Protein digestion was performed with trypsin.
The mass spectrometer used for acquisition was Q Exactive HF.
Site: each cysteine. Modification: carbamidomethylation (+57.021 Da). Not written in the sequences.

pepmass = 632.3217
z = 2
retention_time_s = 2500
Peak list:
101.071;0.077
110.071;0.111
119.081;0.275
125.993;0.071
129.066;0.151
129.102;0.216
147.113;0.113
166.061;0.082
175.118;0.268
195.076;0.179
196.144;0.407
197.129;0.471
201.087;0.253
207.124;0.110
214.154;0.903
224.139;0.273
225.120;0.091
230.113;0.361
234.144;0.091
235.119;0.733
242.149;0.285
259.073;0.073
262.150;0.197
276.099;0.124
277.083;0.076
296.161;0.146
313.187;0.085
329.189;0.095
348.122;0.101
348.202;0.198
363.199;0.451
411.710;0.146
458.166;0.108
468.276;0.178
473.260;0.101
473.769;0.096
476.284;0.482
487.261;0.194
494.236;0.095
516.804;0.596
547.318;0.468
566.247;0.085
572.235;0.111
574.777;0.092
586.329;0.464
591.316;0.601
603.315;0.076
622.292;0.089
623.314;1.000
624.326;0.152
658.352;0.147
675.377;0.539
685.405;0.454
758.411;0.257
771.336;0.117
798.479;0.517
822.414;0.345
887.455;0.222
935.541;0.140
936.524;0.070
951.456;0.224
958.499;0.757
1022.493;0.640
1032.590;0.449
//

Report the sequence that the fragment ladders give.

Precursor (2+) at m/z 632.3217: neutral mass 1262.629 Da.

Start at 19.018 (water plus a proton) and follow the y series from the C-terminus:
y1 175.118: +156.100 = R
y2 262.150: +87.032 = S
y3 363.199: +101.049 = T
y4 476.284: +113.085 = L/I
y5 547.318: +71.034 = A
y6 675.377: +128.059 = Q
y7 822.414: +147.037 = M(+15.99)
y8 951.456: +129.042 = E
y9 1022.493: +71.037 = A
Delta (MH+ - last y): 241.14 = maybe L/I + Q; order not shown

b ions: N-terminus first, starting mass one proton (1.007):
b2 242.149: +241.142 = maybe L/I + Q; order not shown
b3 313.187: +71.038 = A

From these steps alone: {241.142}AEM(ox)QALTSR. I and L are not distinguished.

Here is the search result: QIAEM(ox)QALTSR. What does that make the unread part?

QI accounts for the 241.142 gap (calc. 241.143).
Whole peptide: calculated 1262.629 Da, measured 1262.629.

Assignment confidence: 0.99
Annotation:
101.071  a1
175.118  y1
201.087  internal AE
214.154  a2
224.139  b2-H2O
225.120  b2-NH3
242.149  b2
259.073  internal EM(ox)-H2O
262.150  y2
276.099  internal M(ox)Q
277.083  internal EM(ox)
296.161  b3-NH3
313.187  b3
329.189  y6-H2O++
348.122  internal AEM(ox)
363.199  y3
411.710  y7++
476.284  y4
547.318  y5
572.235  b5-NH3
623.314  prec-H2O++
658.352  y6-NH3
675.377  y6
758.411  y7-CH4SO
771.336  b7-NH3
822.414  y7
887.455  y8-CH4SO
951.456  y8
958.499  y9-CH4SO
1022.493  y9
Probably mixed in: TQPHLVVGTPGR (2+, m/z 631.35): b2 230.113, y5 487.261, y6 586.329, y8 798.479, y9 935.541, y10 1032.590